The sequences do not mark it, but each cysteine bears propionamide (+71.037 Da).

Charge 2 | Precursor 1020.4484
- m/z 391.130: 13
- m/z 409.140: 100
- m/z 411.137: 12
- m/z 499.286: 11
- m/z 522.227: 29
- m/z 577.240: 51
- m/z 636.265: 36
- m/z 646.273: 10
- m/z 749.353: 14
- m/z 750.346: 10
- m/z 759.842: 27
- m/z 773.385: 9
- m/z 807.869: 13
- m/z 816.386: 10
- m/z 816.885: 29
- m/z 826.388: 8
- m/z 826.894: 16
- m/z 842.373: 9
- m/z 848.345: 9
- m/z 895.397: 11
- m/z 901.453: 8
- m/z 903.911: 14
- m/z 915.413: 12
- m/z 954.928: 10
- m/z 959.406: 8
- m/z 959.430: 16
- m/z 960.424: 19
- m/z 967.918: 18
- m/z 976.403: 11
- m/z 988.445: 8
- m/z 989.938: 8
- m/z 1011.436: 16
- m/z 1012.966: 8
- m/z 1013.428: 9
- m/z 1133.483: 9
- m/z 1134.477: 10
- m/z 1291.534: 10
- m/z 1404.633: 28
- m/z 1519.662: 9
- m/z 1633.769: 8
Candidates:
* GEM[Oxidation]SRPGEVCSALNLCES (prob. 80%)
* GEMSRP[Oxidation]GEVCSALNLCES (prob. 10%)
Taxon: Homo sapiens
Neutral mass: 2038.882 Da
Fragment assignments (first sequence): 409.14 is y3 +CES | 522.23 is y4 +L | 636.27 is y5 +N | 749.35 is y6 +L | 577.24 is b5 | 959.43 is b9 | 1133.48 is b10 +C | 1291.53 is b12 +SA | 646.27 is b12²⁺ | 1404.63 is b13 +L | 759.84 is b14²⁺ +N | 816.39 is b15²⁺ +L | 967.92 is b17²⁺ +CE | 391.13 is y3-H2O | 807.87 is b15-NH3²⁺ | 959.41 is b17-NH3²⁺ | 988.45 is precursor-CH4SO²⁺ | 1011.44 is precursor-H2O²⁺ | 1134.48 is b10 M+1

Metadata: Biological source: Homo sapiens. Conditions of this sample: material: cerebral cortex; clinical group: chronic traumatic encephalopathy; extract: sarkosyl-insoluble fraction. Digestion of the proteins employed trypsin. The spectra were recorded on timsTOF Pro.